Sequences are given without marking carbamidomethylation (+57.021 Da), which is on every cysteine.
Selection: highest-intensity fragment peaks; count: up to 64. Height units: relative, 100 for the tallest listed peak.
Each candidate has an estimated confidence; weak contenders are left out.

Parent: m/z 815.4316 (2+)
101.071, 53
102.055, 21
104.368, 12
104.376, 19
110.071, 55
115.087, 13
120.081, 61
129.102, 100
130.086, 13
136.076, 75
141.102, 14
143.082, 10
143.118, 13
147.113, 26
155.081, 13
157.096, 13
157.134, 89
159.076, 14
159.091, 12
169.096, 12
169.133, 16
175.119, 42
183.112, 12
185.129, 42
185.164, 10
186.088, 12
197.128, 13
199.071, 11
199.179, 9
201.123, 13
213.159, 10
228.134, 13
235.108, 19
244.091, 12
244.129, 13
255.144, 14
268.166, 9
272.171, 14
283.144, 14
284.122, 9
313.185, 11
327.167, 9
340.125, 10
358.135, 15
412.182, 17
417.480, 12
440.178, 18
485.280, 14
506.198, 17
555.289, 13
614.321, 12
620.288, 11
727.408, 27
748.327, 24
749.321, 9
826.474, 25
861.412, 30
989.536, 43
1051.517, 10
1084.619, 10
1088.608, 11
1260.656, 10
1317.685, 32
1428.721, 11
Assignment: AIQGGDVYVLEVNPR
Match probability: 0.99
Alternative assignments: none close
Calculated monoisotopic mass: 1628.8522 Da; Precursor mass error: -2.2 ppm; Share of listed intensity explained: 42%; Protein: Carbamoyl phosphate synthase large chain (carB, A0ABR4R870); Stretches of unproven order: A1-I2, G5-D6, V12-N13
Labelled peaks:
101.071, 53 (Imm-Q)
102.055, 21 (Imm-E)
104.368, 12 (unassigned)
104.376, 19 (unassigned)
110.071, 55 (unassigned)
115.087, 13 (unassigned)
120.081, 61 (unassigned)
129.102, 100 (unassigned)
130.086, 13 (unassigned)
136.076, 75 (Imm-Y)
141.102, 14 (unassigned)
143.082, 10 (unassigned)
143.118, 13 (unassigned)
147.113, 26 (unassigned)
155.081, 13 (unassigned)
157.096, 13 (unassigned)
157.134, 89 (a_2)
159.076, 14 (unassigned)
159.091, 12 (unassigned)
169.096, 12 (unassigned)
169.133, 16 (unassigned)
175.119, 42 (y_1)
183.112, 12 (unassigned)
185.129, 42 (b_2)
185.164, 10 (unassigned)
186.088, 12 (unassigned)
197.128, 13 (unassigned)
199.071, 11 (unassigned)
199.179, 9 (unassigned)
201.123, 13 (unassigned)
213.159, 10 (unassigned)
228.134, 13 (unassigned)
235.108, 19 (unassigned)
244.091, 12 (unassigned)
244.129, 13 (unassigned)
255.144, 14 (y_2-NH3)
268.166, 9 (unassigned)
272.171, 14 (y_2)
283.144, 14 (unassigned)
284.122, 9 (unassigned)
313.185, 11 (b_3)
327.167, 9 (unassigned)
340.125, 10 (unassigned)
358.135, 15 (int(QGGD))
412.182, 17 (unassigned)
417.480, 12 (unassigned)
440.178, 18 (unassigned)
485.280, 14 (y_4)
506.198, 17 (unassigned)
555.289, 13 (unassigned)
614.321, 12 (y_5)
620.288, 11 (unassigned)
727.408, 27 (y_6)
748.327, 24 (unassigned)
749.321, 9 (unassigned)
826.474, 25 (y_7)
861.412, 30 (unassigned)
989.536, 43 (y_8)
1051.517, 10 (unassigned)
1084.619, 10 (unassigned)
1088.608, 11 (y_9)
1260.656, 10 (y_11)
1317.685, 32 (y_12)
1428.721, 11 (y_13-NH3)

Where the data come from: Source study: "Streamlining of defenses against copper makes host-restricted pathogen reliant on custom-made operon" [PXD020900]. The sample under study is from Bordetella bronchiseptica. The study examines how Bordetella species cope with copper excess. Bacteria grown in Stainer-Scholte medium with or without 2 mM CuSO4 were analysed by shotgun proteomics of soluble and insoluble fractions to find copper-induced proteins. Sample details: material: cells; medium: Stainer-Scholte medium. Enzyme: trypsin. The mass spectrometer was Q Exactive.